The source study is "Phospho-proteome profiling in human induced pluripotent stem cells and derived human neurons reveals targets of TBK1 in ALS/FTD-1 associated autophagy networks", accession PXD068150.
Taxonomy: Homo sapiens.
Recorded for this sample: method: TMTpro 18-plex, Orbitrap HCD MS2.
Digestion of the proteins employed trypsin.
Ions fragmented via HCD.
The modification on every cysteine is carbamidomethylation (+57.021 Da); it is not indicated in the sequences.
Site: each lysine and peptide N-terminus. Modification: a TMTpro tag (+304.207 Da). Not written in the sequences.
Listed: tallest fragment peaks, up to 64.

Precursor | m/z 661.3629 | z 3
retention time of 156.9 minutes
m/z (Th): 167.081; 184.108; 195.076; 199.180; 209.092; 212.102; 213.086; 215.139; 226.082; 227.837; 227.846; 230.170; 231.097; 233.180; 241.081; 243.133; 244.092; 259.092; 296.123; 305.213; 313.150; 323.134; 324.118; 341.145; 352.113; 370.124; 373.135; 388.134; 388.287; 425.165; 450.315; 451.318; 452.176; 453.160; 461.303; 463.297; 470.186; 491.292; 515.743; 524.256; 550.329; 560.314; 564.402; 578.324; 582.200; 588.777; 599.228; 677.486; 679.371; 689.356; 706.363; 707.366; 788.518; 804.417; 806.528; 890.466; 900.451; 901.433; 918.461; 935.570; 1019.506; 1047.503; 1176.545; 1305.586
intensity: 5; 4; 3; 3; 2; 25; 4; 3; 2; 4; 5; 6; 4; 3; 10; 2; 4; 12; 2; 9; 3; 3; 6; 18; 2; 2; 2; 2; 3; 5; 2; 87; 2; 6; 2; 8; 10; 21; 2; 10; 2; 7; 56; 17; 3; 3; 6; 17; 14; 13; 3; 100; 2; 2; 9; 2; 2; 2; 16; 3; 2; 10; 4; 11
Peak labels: y1 451.318; y2 564.402; y3 677.486; y4 806.528; y5 935.570; b1 491.292; b2 578.324; b3 707.366; b4 804.417; b5 918.461; b6 1047.503; b7 1176.545; b8 1305.586; y4-H2O 788.518; b2-H2O 560.314; b3-H2O 689.356; b5-H2O 900.451; b5-NH3 901.433; a1 463.297; a2 550.329; a3 679.371; a5 890.466; a6 1019.506; PN-CO internal 184.108; PN internal 212.102; EL-CO internal 215.139; NE-H2O internal 226.082; EE-CO internal 231.097; EE-H2O internal 241.081; EL internal 243.133; NE internal 244.092; EE internal 259.092; EPN-H2O internal 323.134; EPN internal 341.145; EEE-H2O internal 370.124; NEE internal 373.135; EEE internal 388.134; EPNE internal 470.186; PNEEE internal 599.228; tag ion 305.213
Peptide candidates:
1. WSEPNEEELIK (99%)
Mods: only the fixed ones
Elemental formula: C77[13C]14H142N16[15N]4O28
Intensity explained: 86%
Backbone bonds with an ion: 10 of 10
Protein match: Flap endonuclease 1 (FEN1, P39748)
Protein positions: 298-308
Organism: Homo sapiens
Order not fixed by the main ion series: none